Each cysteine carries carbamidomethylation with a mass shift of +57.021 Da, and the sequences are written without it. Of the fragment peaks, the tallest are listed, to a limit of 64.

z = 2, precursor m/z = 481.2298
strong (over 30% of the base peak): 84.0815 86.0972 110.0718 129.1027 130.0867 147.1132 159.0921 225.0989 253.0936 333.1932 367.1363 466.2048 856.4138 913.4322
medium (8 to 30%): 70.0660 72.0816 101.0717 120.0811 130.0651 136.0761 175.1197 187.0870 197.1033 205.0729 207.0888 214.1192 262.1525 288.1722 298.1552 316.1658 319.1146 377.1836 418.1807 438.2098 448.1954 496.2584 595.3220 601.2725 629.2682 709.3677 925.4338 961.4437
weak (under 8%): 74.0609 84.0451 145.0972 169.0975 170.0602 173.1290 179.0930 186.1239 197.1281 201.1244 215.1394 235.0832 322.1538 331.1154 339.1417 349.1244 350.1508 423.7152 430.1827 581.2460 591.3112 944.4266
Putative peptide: [Formyl]-SHNVYWK - 75%; alternatively S[Formyl]HNVYWK - 15%
Peak annotations for the leading candidate:
- 72.0816: imm V
- 84.0815: imm K-NH3
- 110.0718: imm H
- 129.1027: y1-H2O
- 130.0867: y1-NH3
- 136.0761: imm Y
- 147.1132: y1
- 159.0921: imm W
- 186.1239: int. NV-CO
- 214.1192: int. NV
- 225.0989: a2
- 235.0832: b2-H2O
- 253.0936: b2
- 316.1658: y2-NH3
- 322.1538: int. YW-CO
- 333.1932: y2
- 339.1417: a3
- 349.1244: b3-H2O
- 350.1508: int. YW
- 367.1363: b3
- 377.1836: int. NVY
- 423.7152: y6 2+
- 438.2098: a4
- 448.1954: b4-H2O
- 466.2048: b4
- 496.2584: y3
- 595.3220: y4
- 601.2725: a5
- 629.2682: b5
- 709.3677: y5

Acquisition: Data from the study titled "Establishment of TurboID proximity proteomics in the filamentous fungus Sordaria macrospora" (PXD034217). Source species: Sordaria macrospora. Conditions of this sample: material: mycelium; medium: Sordaria Westergaard's medium with 50 nM biotin and 40 mg/L arginine; time: 4 days growth; treatment: biotin boost 10 µM, 30 min; extract: biotin affinity purification (Strep-Tactin). Digestion enzyme: trypsin. Acquisition instrument: Q Exactive HF. Fragments with a clear isotope pattern were recalculated as singly charged ions.